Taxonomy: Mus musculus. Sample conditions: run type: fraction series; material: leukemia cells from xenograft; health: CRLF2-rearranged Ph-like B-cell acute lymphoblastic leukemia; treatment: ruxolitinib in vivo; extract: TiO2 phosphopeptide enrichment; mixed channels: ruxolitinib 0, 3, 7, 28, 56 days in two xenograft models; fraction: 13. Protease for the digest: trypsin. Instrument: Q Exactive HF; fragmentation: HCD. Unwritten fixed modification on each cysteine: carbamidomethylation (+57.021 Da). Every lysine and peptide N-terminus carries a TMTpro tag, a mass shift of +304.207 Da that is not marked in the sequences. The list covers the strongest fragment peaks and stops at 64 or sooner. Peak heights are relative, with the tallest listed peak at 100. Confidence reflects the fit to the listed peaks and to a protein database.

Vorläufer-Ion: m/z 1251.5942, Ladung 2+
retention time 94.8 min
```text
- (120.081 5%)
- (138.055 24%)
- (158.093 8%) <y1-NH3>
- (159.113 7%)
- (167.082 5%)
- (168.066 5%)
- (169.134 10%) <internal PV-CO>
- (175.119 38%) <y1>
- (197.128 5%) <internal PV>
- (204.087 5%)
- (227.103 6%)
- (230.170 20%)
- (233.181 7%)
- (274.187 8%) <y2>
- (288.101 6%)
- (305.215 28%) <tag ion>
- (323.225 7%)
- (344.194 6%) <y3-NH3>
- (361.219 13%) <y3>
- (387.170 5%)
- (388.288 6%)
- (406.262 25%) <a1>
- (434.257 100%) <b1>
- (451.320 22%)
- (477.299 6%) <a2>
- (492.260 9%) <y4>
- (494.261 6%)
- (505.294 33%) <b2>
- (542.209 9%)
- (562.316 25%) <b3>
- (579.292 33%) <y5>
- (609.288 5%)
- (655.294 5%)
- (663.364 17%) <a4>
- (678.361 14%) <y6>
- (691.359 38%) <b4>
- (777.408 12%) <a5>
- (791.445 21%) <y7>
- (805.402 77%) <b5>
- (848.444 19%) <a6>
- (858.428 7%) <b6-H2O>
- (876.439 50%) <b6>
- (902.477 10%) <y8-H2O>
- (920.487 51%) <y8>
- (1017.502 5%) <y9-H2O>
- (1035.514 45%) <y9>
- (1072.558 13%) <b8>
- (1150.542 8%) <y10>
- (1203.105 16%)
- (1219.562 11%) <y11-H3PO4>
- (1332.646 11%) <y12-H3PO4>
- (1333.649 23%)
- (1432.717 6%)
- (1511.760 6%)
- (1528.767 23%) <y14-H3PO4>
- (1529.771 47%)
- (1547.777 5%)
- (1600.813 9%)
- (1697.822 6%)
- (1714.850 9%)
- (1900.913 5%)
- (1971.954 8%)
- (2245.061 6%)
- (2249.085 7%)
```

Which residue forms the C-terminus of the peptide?
That is arginine (R).

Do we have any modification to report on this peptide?
Yes, specifically phosphorylation on S10.

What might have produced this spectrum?
EAGENAPVLS(ph)DDELVSMSVR
Certainty: 99%

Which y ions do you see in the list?
y1, y2, y3, y4, y5, y6, y7, y8, y9 and y10.

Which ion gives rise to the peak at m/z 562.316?
m/z 562.316, ion b3, the first 3 residues (EAG), charge 1+.

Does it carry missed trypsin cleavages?
There are none.

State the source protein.
Transcription factor MafK (Mafk, Q61827), residues 16 to 35.